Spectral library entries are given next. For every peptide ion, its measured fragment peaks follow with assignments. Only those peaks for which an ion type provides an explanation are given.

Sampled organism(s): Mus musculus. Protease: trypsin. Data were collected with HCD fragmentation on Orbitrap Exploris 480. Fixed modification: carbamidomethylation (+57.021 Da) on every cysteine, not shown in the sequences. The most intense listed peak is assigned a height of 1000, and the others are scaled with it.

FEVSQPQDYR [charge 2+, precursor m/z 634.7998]
- 992.475: 207 y8
- 893.409: 409 y7
- 806.379: 878 y6
- 678.321: 513 y5
- 338.181: 161 y2
- 277.120: 427 b2
- 249.123: 251 a2
- 175.119: 262 y1
- 158.092: 128 y1-NH3
- 136.076: 1000 immonium Y
- 120.081: 390 immonium F
Assignment confidence: secure

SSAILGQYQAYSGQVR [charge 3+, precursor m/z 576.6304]
- 1071.524: 182 y9
- 1054.501: 143 y9-NH3
- 908.458: 409 y8
- 891.435: 130 y8-NH3
- 780.400: 889 y7
- 709.363: 637 y6
- 546.300: 747 y5
- 472.276: 123 b5
- 459.268: 302 y4
- 359.193: 287 b4
- 331.197: 145 a4
- 299.170: 114 internal LGQ
- 246.109: 263 b3
- 228.098: 419 b3-H2O
- 175.119: 324 y1
- 175.072: 128 b2
- 157.061: 140 b2-H2O
- 147.076: 132 a2
- 136.076: 1000 immonium Y
Assignment confidence: secure

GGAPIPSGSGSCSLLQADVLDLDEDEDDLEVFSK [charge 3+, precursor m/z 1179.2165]
- 1781.789: 230 y15
- 1668.720: 351 y14
- 1655.744: 136 b18
- 1570.708: 198 y29²⁺
- 1553.685: 197 y13
- 1540.733: 102 b17
- 1469.709: 112 b16
- 1440.604: 491 y12
- 1341.644: 265 b15
- 1325.586: 278 y11
- 1228.567: 205 b14
- 1196.542: 262 y10
- 1145.525: 88 y20-H2O²⁺
- 1115.489: 63 b13
- 1081.504: 147 y9
- 952.469: 155 y8
- 837.433: 114 y7
- 722.407: 132 y6
- 609.322: 212 y5
- 480.283: 340 y4
- 473.190: 69 internal DLDE
- 428.213: 59 internal LQAD
- 396.224: 1000 b5
- 381.213: 707 y3
- 368.230: 481 a5
- 315.130: 118 internal QAD
- 283.140: 357 b4
- 242.150: 66 internal LQ
- 234.145: 404 y2
- 211.144: 123 internal PI
- 183.150: 272 internal PI-CO
- 147.113: 135 y1
- 129.102: 72 y1-H2O
Assignment confidence: secure

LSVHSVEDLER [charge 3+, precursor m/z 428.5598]
- 984.475: 171 y8
- 847.415: 854 y7
- 760.389: 275 y6
- 661.313: 359 y5
- 585.791: 363 y10²⁺
- 576.787: 227 y10-H2O²⁺
- 542.274: 118 y9²⁺
- 532.272: 315 y4
- 492.741: 1000 y8²⁺
- 483.736: 414 y8-H2O²⁺
- 417.246: 279 y3
- 304.163: 125 y2
- 201.124: 200 b2
- 175.119: 652 y1
- 173.129: 244 a2
- 158.093: 101 y1-NH3
- 110.071: 682 immonium H
Assignment confidence: secure

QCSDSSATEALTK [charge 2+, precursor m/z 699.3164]
- 1269.566: 72 y12
- 1109.538: 395 y11
- 1091.523: 84 y11-H2O
- 1022.493: 194 y10
- 1019.381: 115 b10-H2O
- 948.330: 87 b9-H2O
- 907.476: 312 y9
- 820.443: 292 y8
- 733.416: 202 y7
- 690.309: 1000 parent-H2O²⁺
- 662.377: 189 y6
- 561.326: 74 y5
- 561.162: 89 b5-NH3
- 474.131: 85 b4-NH3
- 473.145: 52 b4-H2O
- 432.282: 126 y4
- 361.245: 79 y3
- 359.104: 89 b3-NH3
- 289.096: 104 b2
- 272.069: 327 b2-NH3
- 248.160: 226 y2
- 230.153: 40 y2-H2O
- 203.067: 47 internal SD
- 147.113: 138 y1
- 130.086: 114 y1-NH3
- 129.103: 160 y1-H2O
Assignment confidence: secure

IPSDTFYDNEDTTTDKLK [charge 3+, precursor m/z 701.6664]
- 1442.663: 195 y12
- 1279.597: 210 y11
- 1164.556: 181 y10
- 995.955: 606 y17²⁺ iso1
- 995.455: 394 y17²⁺
- 946.917: 678 y16²⁺
- 939.413: 343 b8
- 921.495: 673 y8
- 806.463: 466 y7
- 795.376: 201 y13²⁺
- 705.427: 446 y6
- 663.970: 934 y17³⁺
- 661.322: 202 b6
- 604.367: 219 y5
- 300.119: 300 internal PSD
- 260.197: 200 y2
- 183.150: 200 a2
- 147.113: 292 y1
- 136.076: 1000 immonium Y
- 130.087: 201 y1-NH3
- 129.102: 414 y1-H2O
Assignment confidence: secure